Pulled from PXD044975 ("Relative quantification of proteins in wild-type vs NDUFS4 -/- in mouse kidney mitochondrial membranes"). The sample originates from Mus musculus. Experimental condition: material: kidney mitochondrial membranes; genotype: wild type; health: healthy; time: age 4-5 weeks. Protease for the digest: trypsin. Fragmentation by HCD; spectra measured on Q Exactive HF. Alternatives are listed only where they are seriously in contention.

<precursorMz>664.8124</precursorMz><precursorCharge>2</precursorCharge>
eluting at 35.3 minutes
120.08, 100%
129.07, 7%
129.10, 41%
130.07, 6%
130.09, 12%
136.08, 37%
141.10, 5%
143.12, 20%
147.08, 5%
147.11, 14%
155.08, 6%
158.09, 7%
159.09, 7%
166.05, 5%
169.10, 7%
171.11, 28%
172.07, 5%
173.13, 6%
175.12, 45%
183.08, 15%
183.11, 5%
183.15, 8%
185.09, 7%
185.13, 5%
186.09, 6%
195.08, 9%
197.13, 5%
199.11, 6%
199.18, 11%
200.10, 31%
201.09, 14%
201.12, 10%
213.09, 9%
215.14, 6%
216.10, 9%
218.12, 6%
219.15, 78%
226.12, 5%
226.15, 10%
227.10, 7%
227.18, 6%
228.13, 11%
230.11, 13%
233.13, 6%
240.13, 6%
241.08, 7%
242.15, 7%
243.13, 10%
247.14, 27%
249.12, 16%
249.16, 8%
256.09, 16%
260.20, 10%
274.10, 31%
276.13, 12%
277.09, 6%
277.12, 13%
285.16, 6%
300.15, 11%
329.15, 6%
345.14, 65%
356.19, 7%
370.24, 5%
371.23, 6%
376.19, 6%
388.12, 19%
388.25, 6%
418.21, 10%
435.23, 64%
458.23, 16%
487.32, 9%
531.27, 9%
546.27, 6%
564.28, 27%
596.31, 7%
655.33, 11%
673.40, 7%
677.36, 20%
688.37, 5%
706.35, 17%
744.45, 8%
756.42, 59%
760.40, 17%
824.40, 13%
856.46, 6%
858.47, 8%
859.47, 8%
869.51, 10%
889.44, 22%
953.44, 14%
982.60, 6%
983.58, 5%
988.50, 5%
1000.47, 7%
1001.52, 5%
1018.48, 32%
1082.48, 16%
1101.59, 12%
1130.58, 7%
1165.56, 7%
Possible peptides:
1. VFEEM(ox)IEPYR	99%
Modifications: oxidation on M5 | Calculated mass: 1327.6118 Da | Precursor mass error: -1.2 ppm | Protein: Solute carrier family 12 member 1 (Slc12a1, P55014) | Protein positions: 986-995 | Species: Mus musculus | Neutral mass: 1327.610 Da | Residues whose order the peaks leave open: V1-F2, P8-Y9
Ion assignments: 120.08 -> F immonium; 136.08 -> Y immonium; 158.09 -> y1-NH3; 175.12 -> y1; 219.15 -> a2; 247.14 -> b2; 376.19 -> b3; 418.21 -> y3-NH3; 435.23 -> y3; 546.27 -> y4-H2O; 564.28 -> y4; 677.36 -> y5; 760.40 -> y6-CH4SO; 824.40 -> y6; 889.44 -> y7-CH4SO; 953.44 -> y7; 1018.48 -> y8-CH4SO; 1082.48 -> y8; 1165.56 -> y9-CH4SO